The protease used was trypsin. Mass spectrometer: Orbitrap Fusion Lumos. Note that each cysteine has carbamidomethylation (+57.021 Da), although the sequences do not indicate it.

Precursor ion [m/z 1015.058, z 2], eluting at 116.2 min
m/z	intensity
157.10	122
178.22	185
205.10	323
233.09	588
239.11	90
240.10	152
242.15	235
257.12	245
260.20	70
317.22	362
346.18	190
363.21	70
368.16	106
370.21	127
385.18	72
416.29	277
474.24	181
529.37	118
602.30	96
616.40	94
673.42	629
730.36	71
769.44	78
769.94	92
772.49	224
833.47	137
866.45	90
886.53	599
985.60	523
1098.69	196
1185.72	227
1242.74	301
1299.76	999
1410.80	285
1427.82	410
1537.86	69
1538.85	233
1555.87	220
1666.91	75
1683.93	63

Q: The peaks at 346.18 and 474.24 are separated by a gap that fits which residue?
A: Here the gap is 128.06, a match for glutamine (Q) with its residue mass of 128.06.

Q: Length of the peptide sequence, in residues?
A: Number of residues: 20.

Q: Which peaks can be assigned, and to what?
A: 260.20 y2 | 317.22 y3 | 416.29 y4 | 529.37 y5 | 616.40 y6 | 673.42 y7 | 772.49 y8 | 886.53 y9 | 985.60 y10 | 1098.69 y11 | 1185.72 y12 | 1242.74 y13 | 1299.76 y14 | 1427.82 y15 | 1555.87 y16 | 1683.93 y17 | 233.09 b2 | 346.18 b3 | 474.24 b4 | 602.30 b5 | 730.36 b6 | 1410.80 y15-NH3 | 1537.86 y16-H2O | 1538.85 y16-NH3 | 769.44 y16-H2O^2 | 1666.91 y17-NH3 | 833.47 y17-H2O^2 | 205.10 a2 | 157.10 internal-VG | 242.15 internal-IQ | 257.12 internal-QQ | 370.21 internal-IQQ | 385.18 internal-QQQ | 769.94 y16-H2O^2 M+1

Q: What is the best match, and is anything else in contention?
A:
  TMIQQQGGSIVNVGSIVGLK (99%)

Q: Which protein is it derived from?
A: 3-oxoacyl-[acyl-carrier-protein] reductase (CBR4, Q8N4T8), residues 121 to 140.

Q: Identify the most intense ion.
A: Ion y14 is the peak at m/z 1299.76: the last 14 residues (GGSIVNVGSIVGLK), charge 1+.

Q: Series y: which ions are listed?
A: y2, y3, y4, y5, y6, y7, y8, y9, y10, y11, y12, y13, y14, y15, y16 and y17.

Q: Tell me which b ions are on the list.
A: b2, b3, b4, b5 and b6.